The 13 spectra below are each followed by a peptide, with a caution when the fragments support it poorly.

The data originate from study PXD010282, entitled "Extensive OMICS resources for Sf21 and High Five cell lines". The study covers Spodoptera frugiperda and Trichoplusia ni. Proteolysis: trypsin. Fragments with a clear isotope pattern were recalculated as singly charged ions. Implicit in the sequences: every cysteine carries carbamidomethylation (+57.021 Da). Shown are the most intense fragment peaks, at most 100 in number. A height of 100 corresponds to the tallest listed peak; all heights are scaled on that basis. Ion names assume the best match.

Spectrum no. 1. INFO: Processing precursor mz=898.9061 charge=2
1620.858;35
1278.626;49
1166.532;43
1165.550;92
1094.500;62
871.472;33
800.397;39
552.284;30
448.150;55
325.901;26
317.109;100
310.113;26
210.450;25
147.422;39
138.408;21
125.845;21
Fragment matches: 1094.500 (y9), 1165.550 (y10), 1278.626 (y11), 317.109 (b3), 448.150 (b4)
Assignment: DSNMALANETTEMLEK
Match probability: 90%
Precursor mass error: +0.5 ppm
Share of listed intensity explained: 51%
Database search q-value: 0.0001

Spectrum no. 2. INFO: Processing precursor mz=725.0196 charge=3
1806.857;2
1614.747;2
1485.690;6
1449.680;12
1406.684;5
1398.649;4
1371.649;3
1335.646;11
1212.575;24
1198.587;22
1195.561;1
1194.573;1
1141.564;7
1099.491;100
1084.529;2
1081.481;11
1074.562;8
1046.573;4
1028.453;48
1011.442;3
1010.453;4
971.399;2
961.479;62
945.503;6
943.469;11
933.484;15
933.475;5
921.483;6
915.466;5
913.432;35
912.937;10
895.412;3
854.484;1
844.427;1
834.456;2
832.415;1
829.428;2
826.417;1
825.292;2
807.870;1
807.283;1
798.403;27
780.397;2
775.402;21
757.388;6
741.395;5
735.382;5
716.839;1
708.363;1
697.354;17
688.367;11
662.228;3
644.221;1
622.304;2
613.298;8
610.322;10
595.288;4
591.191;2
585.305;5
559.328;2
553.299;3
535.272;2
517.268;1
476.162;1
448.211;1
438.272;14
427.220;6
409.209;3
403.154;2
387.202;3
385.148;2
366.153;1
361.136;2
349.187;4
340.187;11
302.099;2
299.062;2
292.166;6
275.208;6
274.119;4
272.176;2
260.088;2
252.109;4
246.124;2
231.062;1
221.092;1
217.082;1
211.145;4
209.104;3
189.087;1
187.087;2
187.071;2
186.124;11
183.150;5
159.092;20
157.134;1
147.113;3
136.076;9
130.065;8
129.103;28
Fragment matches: 147.113 (y1), 275.208 (y2), 438.272 (y3), 553.299 (y4), 610.322 (y5), 697.354 (y6), 798.403 (y7), 913.432 (y8), 1028.453 (y9), 1099.491 (y10), 1212.575 (y11), 1398.649 (y12), 1485.690 (y13), 807.870 (y14 2+), 912.937 (y16 2+), 221.092 (b2), 349.187 (b3), 559.328 (b5), 688.367 (b6), 775.402 (b7), 961.479 (b8), 1074.562 (b9), 129.103 (y1-H2O), 780.397 (y7-H2O), 895.412 (y8-H2O), 448.211 (y8-H2O 2+), 1010.453 (y9-H2O), 1081.481 (y10-H2O), 1194.573 (y11-H2O), 1806.857 (y16-H2O), 757.388 (b7-H2O), 943.469 (b8-H2O), 622.304 (b11-NH3 2+), 933.484 (a8), 1046.573 (a9), 183.150 (PL-CO internal), 186.124 (GK internal), 187.071 (AD internal), 189.087 (TS internal), 211.145 (PL internal), 217.082 (ES internal), 231.062 (DD internal), 246.124 (SW-CO internal), 260.088 (SGD internal), 274.119 (SW internal), 292.166 (YK internal), 302.099 (ADD internal), 340.187 (PLE internal), 361.136 (DTSG internal), 387.202 (SWI internal), 427.220 (PLES internal), 613.298 (PLESW internal), 136.076 (imm. Y), 159.092 (imm. W)
Assignment: YGKPLESWIADDTSGDYKK
Match probability: 99%
Precursor mass error: -0.2 ppm
Share of listed intensity explained: 79%
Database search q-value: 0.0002

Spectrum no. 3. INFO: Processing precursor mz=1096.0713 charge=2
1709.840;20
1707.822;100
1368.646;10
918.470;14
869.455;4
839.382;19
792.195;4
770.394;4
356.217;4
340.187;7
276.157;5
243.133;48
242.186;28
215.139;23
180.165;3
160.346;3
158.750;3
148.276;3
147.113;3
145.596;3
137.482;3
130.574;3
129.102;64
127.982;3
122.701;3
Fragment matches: 147.113 (y1), 276.157 (y2), 839.382 (y7), 1368.646 (y12), 1707.822 (y15), 918.470 (y16 2+), 243.133 (b2), 356.217 (b3), 129.102 (y1-H2O), 215.139 (a2), 242.186 (LK internal), 340.187 (PEL internal)
Assignment: ELLKPELSTLEVSFDDVEK
Match probability: 90%
Precursor mass error: -1.2 ppm
Share of listed intensity explained: 84%
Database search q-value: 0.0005

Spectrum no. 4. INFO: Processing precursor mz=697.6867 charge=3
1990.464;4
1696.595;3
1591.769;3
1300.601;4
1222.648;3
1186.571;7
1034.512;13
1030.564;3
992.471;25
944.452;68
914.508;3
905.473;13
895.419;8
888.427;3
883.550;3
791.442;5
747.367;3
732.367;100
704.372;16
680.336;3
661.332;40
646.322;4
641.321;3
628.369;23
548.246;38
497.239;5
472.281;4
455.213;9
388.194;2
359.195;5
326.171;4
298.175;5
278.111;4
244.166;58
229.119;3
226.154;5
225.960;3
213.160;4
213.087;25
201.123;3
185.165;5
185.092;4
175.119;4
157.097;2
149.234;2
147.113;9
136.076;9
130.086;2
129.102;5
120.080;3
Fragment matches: 147.113 (y1), 244.166 (y2), 359.195 (y3), 472.281 (y4), 628.369 (y6), 791.442 (y7), 905.473 (y8), 1034.512 (y9), 680.336 (y12 2+), 548.246 (b4), 661.332 (b5), 732.367 (b6), 944.452 (b8), 1186.571 (b10), 1300.601 (b11), 129.102 (y1-H2O), 130.086 (y1-NH3), 226.154 (y2-H2O), 704.372 (a6), 157.097 (GV internal), 185.092 (PD-CO internal), 185.165 (VI-CO internal), 201.123 (DI-CO internal), 213.087 (PD internal), 213.160 (VI internal), 229.119 (DI internal), 278.111 (NY internal), 326.171 (PDI internal), 455.213 (PDIE internal), 120.080 (imm. F), 136.076 (imm. Y)
Assignment: REFDIAPDIENYGVIDPK
Match probability: 99%
Precursor mass error: +3.0 ppm
Share of listed intensity explained: 85%
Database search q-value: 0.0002

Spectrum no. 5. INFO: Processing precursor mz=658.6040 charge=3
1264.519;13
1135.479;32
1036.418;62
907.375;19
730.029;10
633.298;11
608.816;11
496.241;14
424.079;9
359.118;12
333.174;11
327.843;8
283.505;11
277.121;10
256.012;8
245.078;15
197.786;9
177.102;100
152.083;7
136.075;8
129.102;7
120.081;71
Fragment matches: 333.174 (y3), 496.241 (y4), 633.298 (y5), 907.375 (y7), 1036.418 (y8), 1135.479 (y9), 1264.519 (y10), 129.102 (y1-H2O), 177.102 (a2), 245.078 (DE internal), 359.118 (NDE internal), 120.081 (imm. F), 136.075 (imm. Y)
Assignment: GFNDEFEVECNHYADK
Match probability: 90%
Precursor mass error: +0.2 ppm
Share of listed intensity explained: 82%
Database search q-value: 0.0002

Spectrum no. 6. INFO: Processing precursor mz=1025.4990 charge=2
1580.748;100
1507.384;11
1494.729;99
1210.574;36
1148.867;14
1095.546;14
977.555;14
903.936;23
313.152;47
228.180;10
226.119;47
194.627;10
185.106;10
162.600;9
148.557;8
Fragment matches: 1095.546 (y9), 1210.574 (y10), 1580.748 (y14), 313.152 (PQS internal)
Assignment: LMPQSPSVDLYSLSNNER
Match probability: 60%

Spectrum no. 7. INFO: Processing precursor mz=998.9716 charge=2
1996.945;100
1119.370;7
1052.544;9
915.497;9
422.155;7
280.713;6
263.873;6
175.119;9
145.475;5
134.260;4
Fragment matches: 175.119 (y1), 915.497 (y8), 1052.544 (y9), 422.155 (b3), 1996.945 (precursor)
Assignment: YEEVEGTHHIQLEAADR
Match probability: 90%
Precursor mass error: +0.0 ppm
Share of listed intensity explained: 83%
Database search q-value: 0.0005

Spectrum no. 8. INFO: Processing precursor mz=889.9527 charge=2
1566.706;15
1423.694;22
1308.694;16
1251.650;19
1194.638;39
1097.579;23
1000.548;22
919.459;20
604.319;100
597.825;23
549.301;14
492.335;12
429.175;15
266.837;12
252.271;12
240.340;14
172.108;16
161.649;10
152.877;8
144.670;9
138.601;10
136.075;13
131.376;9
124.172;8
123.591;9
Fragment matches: 604.319 (y5), 1000.548 (y8), 1097.579 (y9), 549.301 (y9 2+), 1194.638 (y10), 597.825 (y10 2+), 1251.650 (y11), 1308.694 (y12), 1423.694 (y13)
Assignment: GGIGADGGPPPWIPFGQR
Match probability: 90%
Precursor mass error: +0.5 ppm
Share of listed intensity explained: 59%
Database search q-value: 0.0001

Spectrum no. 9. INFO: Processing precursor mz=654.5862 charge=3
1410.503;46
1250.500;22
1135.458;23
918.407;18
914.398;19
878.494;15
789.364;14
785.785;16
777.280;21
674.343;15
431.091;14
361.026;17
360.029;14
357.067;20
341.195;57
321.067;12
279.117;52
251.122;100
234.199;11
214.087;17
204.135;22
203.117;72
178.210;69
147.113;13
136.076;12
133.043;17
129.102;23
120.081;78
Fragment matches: 147.113 (y1), 204.135 (y2), 341.195 (y3), 674.343 (y5), 789.364 (y6), 918.407 (y7), 1135.458 (y9), 1250.500 (y10), 1410.503 (y11), 785.785 (y12 2+), 279.117 (b2), 129.102 (y1-H2O), 777.280 (y12-NH3 2+), 251.122 (a2), 321.067 (CC internal), 120.081 (imm. F), 133.043 (imm. C(cam))
Assignment: FMICCDGCEDWFHGK
Match probability: 99%
Precursor mass error: +0.1 ppm
Share of listed intensity explained: 66%
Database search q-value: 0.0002

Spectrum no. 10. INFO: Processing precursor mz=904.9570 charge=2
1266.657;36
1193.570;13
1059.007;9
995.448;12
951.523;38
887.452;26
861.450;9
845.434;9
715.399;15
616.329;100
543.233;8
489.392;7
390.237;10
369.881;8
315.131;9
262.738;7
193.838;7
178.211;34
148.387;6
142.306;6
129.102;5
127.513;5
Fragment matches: 390.237 (y4), 616.329 (y6), 715.399 (y7), 951.523 (y9), 1266.657 (y12), 543.233 (b5), 995.448 (b9), 1193.570 (b11), 129.102 (y1-H2O), 315.131 (ADQ internal)
Assignment: EADQVDTVHVVPESGVK
Match probability: 90%
Precursor mass error: +2.3 ppm
Share of listed intensity explained: 65%
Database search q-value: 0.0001

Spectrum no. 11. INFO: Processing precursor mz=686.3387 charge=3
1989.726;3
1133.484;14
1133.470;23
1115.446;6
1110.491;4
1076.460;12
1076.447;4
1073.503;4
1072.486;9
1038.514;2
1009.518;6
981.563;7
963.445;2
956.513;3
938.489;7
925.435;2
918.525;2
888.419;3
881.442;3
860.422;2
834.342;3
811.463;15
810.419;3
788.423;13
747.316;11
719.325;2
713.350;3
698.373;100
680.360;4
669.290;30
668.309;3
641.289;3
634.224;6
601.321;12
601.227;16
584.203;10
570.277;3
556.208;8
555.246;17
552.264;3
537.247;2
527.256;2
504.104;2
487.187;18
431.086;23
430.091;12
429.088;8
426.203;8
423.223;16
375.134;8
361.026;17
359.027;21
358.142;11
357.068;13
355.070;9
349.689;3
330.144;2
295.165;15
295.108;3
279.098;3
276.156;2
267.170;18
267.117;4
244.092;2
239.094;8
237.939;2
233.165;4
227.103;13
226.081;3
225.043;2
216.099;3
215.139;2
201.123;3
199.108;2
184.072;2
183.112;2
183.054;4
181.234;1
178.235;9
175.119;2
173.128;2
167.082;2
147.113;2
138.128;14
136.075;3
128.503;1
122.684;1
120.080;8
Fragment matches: 147.113 (y1), 276.156 (y2), 601.321 (y5), 698.373 (y6), 349.689 (y6 2+), 811.463 (y7), 981.563 (y9), 634.224 (b5), 747.316 (b6), 834.342 (b7), 1076.447 (b9), 1133.470 (b10), 680.360 (y6-H2O), 1115.446 (b10-H2O), 423.223 (PPID internal), 552.264 (PPIDE internal), 120.080 (imm. F)
Assignment: SHDM[+15.9949]FLSNQGLLPPIDEK
Match probability: 99%
Precursor mass error: +0.4 ppm
Share of listed intensity explained: 32%
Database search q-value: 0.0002

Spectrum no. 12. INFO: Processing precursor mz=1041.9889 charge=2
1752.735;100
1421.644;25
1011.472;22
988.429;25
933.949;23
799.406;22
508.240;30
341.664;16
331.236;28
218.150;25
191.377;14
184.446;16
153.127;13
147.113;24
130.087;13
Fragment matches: 147.113 (y1), 218.150 (y2), 331.236 (y3), 933.949 (y16 2+), 988.429 (b8), 1752.735 (b15), 130.087 (y1-NH3)
Assignment: SEGDQREWFSNLSTDLAK
Match probability: 90%
Precursor mass error: -1.0 ppm
Share of listed intensity explained: 60%
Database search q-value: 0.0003

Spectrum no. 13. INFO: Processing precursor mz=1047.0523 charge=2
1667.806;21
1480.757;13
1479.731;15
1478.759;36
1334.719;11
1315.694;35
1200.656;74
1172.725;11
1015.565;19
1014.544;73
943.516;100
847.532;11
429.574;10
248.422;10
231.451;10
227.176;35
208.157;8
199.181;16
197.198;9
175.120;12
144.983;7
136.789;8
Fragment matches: 175.120 (y1), 943.516 (y8), 1014.544 (y9), 1200.656 (y11), 1315.694 (y12), 1478.759 (y13), 227.176 (b2), 199.181 (a2)
Assignment: ILVTGMYDSVAPLTEAEKR
Match probability: 90%
Precursor mass error: +1.2 ppm
Share of listed intensity explained: 70%
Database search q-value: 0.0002